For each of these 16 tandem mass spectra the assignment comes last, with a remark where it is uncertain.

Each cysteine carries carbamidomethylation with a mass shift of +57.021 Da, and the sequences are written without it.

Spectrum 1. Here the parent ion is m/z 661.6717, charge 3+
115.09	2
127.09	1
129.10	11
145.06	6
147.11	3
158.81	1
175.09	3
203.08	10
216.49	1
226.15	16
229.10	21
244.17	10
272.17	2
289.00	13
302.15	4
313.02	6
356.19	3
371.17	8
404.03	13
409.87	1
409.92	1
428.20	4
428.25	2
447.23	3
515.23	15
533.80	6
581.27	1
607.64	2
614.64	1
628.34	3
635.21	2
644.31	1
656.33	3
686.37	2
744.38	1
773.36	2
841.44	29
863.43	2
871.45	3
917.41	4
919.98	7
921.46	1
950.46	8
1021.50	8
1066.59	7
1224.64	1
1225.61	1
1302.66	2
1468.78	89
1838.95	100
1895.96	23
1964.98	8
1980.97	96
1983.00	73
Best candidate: SGPQHIPHDRMLPSASPR [0.60]; none of these [0.40]
Peak identities:
- 145.06: b2
- 272.17: y2
- 871.45: y15++
- 919.98: y16++
- 1838.95: y16
- 1895.96: y17
- 1983.00: precursor

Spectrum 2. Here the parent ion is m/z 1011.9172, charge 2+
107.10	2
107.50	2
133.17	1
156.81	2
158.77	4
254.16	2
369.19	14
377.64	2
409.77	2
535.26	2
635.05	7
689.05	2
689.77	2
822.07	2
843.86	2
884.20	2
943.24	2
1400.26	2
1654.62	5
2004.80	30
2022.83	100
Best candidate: RPDPDSDEDEDYERER [0.60]; none of these [0.40]
Peak identities:
- 254.16: b2
- 369.19: b3
- 1654.62: y13
- 2022.83: precursor

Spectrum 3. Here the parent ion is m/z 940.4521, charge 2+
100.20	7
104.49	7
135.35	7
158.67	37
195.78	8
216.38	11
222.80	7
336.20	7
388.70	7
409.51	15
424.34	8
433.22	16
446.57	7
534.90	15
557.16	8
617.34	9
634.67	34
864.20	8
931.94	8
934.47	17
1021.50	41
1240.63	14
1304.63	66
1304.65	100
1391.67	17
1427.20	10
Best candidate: SSLNSSPWSGLM(ox)ALGNSR [0.90]
PTMs: oxidation on M12 | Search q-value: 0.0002
Peak identities:
- 433.22: y4
- 617.34: y6
- 931.94: precursor-NH3++
- 934.47: y9
- 1021.50: y10
- 1304.63: y12
- 1391.67: y13

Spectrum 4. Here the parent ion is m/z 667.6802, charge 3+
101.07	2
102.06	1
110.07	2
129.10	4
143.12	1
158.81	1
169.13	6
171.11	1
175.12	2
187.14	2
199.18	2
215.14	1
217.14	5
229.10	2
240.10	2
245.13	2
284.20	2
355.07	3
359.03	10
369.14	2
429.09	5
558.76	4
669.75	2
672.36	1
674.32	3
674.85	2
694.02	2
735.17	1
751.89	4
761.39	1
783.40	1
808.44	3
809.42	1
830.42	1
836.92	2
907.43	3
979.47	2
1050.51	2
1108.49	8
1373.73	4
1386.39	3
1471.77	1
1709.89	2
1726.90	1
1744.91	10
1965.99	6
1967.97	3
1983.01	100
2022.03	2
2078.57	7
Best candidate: QQEIEEKLIEEETARR [0.90]
PTMs: none | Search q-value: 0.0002
Peak identities:
- 101.07: a1
- 102.06: Imm-E
- 175.12: y1
- 240.10: b2-NH3
- 369.14: b3-NH3
- 751.89: y12++
- 761.39: y6
- 808.44: y13++
- 1373.73: y11
- 1726.90: y14-H2O
- 1744.91: y14

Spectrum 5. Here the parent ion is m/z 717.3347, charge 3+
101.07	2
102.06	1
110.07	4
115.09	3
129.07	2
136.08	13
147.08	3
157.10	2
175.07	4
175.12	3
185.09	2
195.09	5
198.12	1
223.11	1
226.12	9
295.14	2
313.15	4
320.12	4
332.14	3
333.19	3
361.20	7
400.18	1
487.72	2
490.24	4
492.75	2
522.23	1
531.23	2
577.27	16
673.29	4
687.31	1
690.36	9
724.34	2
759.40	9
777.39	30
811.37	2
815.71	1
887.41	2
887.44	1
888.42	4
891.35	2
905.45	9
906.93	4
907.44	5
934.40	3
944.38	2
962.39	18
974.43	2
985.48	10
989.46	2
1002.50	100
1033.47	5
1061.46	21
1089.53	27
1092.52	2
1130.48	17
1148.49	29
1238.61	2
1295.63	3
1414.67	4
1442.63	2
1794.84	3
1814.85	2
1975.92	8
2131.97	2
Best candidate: SSYSSQHGGAVSPQSLSEWR [0.99]
PTMs: none | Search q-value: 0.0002
Peak identities:
- 101.07: Imm-Q
- 102.06: Imm-E
- 110.07: Imm-H
- 129.07: internal GA
- 136.08: Imm-Y
- 147.08: a2
- 157.10: internal SP-CO
- 175.07: b2
- 175.12: y1
- 185.09: internal SP
- 195.09: internal HG
- 198.12: internal PQ-CO
- 226.12: internal PQ
- 295.14: internal SPQ-H2O
- 313.15: internal SPQ
- 320.12: b3-H2O
- 361.20: y2
- 400.18: internal SPQS
- 490.24: y3
- 492.75: y8-H2O++
- 522.23: b11-H2O++
- 531.23: b11++
- 577.27: y4
- 687.31: b14++
- 690.36: y5
- 777.39: y6
- 887.44: y7-H2O
- 888.42: y7-NH3
- 905.45: y7
- 906.93: y17++
- 907.44: y17++ 13C
- 934.40: a10
- 944.38: b10-H2O
- 962.39: b10
- 985.48: y8-NH3
- 1002.50: y8
- 1033.47: a11
- 1061.46: b11
- 1089.53: y9
- 1130.48: b12-H2O
- 1148.49: b12
- 1442.63: b15-H2O
- 1794.84: y17-H2O
- 1975.92: y18

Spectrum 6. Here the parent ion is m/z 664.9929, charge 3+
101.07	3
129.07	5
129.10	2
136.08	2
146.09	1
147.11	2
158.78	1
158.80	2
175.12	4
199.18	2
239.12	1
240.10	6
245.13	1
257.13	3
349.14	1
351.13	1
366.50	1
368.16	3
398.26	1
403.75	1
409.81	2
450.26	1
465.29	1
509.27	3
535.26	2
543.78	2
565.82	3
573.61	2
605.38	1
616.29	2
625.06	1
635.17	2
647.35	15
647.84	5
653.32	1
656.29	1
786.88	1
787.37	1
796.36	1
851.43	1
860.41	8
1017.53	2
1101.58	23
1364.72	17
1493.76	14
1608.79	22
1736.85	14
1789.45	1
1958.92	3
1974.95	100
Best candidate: QQQDEAYLASLRADQEK [0.99]
PTMs: none | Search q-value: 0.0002
Peak identities:
- 101.07: a1
- 129.10: y1-H2O
- 136.08: Imm-Y
- 147.11: y1
- 239.12: b2-H2O
- 240.10: b2-NH3
- 257.13: b2
- 368.16: b3-NH3
- 509.27: y9++
- 565.82: y10++
- 647.35: y11++
- 860.41: y15-NH3++
- 1017.53: y9
- 1364.72: y12
- 1493.76: y13
- 1608.79: y14
- 1736.85: y15

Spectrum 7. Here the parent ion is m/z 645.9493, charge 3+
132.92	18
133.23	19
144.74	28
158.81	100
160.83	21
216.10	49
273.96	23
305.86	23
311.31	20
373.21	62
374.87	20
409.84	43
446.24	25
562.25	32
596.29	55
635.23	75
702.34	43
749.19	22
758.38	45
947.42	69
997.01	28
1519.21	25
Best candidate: NTEKDSNAENMNSQPEK [0.90]
PTMs: none | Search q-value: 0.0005
Peak identities:
- 216.10: b2
- 373.21: y3
- 702.34: y6
- 947.42: y8

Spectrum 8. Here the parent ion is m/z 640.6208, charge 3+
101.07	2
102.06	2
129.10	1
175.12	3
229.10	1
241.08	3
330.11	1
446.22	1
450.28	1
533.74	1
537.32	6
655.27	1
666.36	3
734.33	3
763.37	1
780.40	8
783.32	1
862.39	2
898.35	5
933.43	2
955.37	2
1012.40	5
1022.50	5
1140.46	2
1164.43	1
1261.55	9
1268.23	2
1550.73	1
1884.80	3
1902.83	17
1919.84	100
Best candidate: (pyro)-QEEERQDGGQNESFKR [0.99]
PTMs: cyclisation to pyroglutamate on the N-terminus | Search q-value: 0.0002
Peak identities:
- 101.07: Imm-Q
- 102.06: Imm-E
- 175.12: y1
- 241.08: b2
- 446.22: y7-NH3++
- 450.28: y3
- 537.32: y4
- 655.27: b5
- 666.36: y5
- 763.37: y6-NH3
- 780.40: y6
- 783.32: b6
- 898.35: b7
- 955.37: b8
- 1012.40: b9
- 1022.50: y9
- 1140.46: b10
- 1550.73: y13
- 1919.84: precursor

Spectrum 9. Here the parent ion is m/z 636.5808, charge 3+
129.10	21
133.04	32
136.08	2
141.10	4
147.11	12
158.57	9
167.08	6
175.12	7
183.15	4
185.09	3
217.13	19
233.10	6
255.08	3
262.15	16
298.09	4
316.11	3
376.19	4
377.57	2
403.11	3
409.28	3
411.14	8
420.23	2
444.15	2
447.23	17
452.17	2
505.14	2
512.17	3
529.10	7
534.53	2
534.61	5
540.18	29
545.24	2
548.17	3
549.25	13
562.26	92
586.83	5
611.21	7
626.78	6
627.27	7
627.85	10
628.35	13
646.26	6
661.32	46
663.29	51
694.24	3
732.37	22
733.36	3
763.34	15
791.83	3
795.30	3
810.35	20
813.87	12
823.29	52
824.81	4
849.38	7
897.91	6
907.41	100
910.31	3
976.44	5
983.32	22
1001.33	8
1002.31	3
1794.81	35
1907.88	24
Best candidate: EMCHPGECPFNCNQK [0.90]
PTMs: only the fixed ones | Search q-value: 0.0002
Peak identities:
- 129.10: y1-H2O
- 133.04: Imm-C(cam)
- 147.11: y1
- 233.10: a2
- 403.11: b3-H2O
- 444.15: internal PGEC
- 452.17: internal CHPG
- 549.25: y4
- 646.26: y5-NH3
- 663.29: y5
- 694.24: b6-H2O
- 810.35: y6
- 823.29: b7-H2O
- 907.41: y7
- 983.32: b8-H2O
- 1001.33: b8

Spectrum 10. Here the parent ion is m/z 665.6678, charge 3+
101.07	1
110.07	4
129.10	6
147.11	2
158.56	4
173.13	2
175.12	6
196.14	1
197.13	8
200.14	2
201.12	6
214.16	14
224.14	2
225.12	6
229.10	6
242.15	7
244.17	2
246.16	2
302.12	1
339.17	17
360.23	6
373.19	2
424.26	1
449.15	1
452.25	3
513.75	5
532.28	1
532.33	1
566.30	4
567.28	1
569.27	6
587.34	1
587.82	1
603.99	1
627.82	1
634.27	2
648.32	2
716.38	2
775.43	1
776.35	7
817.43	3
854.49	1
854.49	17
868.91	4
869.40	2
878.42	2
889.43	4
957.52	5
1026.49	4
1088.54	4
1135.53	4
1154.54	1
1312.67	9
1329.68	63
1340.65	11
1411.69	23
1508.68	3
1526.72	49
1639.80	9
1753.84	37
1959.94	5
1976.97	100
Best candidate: QLNLDASVQHLEDGDGKR [0.99]
PTMs: none | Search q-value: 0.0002
Peak identities:
- 101.07: a1
- 110.07: Imm-H
- 175.12: y1
- 214.16: a2
- 224.14: b2-H2O
- 225.12: b2-NH3
- 242.15: b2
- 339.17: b3-NH3
- 360.23: y3
- 452.25: b4-NH3
- 513.75: y9++
- 532.28: y5
- 567.28: b5-NH3
- 569.27: y10-NH3++
- 776.35: y7
- 868.91: y16-NH3++
- 889.43: y8
- 1026.49: y9
- 1088.54: b10-H2O
- 1340.65: y12
- 1411.69: y13
- 1526.72: y14
- 1639.80: y15
- 1753.84: y16

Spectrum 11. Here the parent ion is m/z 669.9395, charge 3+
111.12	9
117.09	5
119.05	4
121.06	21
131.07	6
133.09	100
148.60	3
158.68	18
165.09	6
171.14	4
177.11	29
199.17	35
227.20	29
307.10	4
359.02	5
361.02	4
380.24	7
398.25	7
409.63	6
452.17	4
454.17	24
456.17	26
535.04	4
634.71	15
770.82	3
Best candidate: not identified

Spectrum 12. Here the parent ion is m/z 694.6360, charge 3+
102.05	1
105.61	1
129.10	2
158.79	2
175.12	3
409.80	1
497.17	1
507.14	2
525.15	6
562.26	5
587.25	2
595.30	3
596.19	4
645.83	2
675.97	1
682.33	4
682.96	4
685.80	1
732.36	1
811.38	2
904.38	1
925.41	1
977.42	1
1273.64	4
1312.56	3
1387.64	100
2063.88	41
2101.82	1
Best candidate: unassigned

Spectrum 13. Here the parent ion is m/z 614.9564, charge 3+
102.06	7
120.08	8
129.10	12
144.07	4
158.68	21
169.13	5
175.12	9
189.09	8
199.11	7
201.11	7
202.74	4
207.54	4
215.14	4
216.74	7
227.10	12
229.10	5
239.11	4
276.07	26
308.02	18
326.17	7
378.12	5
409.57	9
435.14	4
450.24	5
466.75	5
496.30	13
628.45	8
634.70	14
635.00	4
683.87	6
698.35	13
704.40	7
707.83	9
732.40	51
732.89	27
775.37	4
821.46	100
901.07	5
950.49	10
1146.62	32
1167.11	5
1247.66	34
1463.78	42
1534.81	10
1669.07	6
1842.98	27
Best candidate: none found

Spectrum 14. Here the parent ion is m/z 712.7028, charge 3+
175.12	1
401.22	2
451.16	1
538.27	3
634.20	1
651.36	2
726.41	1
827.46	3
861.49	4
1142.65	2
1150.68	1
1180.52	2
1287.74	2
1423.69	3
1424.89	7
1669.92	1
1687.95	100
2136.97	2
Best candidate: unknown

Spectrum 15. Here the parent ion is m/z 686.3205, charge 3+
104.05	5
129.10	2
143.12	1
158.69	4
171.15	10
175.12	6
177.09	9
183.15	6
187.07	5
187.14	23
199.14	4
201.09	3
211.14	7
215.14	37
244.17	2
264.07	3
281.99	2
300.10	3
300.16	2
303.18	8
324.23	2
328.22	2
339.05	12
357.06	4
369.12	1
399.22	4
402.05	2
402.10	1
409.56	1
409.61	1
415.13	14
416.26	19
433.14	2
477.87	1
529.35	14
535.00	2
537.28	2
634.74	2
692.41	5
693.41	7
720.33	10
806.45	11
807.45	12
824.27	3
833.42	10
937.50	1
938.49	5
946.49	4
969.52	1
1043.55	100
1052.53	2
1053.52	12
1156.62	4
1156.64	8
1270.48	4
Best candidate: unknown

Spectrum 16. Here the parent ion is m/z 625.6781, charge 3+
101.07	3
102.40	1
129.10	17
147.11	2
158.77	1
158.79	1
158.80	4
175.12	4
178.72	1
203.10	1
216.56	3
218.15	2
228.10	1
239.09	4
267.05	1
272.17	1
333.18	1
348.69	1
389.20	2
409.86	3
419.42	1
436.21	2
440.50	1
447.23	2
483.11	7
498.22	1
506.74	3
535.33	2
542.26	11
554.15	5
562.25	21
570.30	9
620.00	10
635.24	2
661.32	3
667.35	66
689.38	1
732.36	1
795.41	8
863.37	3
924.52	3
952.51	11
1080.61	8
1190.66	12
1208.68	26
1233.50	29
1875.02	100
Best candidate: unassigned

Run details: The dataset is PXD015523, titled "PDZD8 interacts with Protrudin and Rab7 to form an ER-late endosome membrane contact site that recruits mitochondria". The sample originates from Homo sapiens. Proteins were proteolysed with trypsin. Acquired on Q Exactive Plus. Fragment m/z values are singly charged equivalents where a charge could be assigned, and as recorded otherwise.